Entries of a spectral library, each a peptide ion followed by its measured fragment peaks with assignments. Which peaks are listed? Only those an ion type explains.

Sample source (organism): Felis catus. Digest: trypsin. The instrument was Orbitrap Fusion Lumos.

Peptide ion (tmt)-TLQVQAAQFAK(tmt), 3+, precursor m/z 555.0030
101.071 (197) immonium Q, 120.081 (544) immonium F, 230.170 (559) intact tag, 376.276 (1000) y1, 397.243 (752) y5^2, 444.302 (279) b2
447.313 (692) y2, 572.361 (989) b3, 594.382 (660) y3, 671.430 (470) b4, 705.415 (295) y4-NH3, 722.437 (216) y4
799.486 (261) b5, 870.529 (204) b6
Posterior probability: 0.99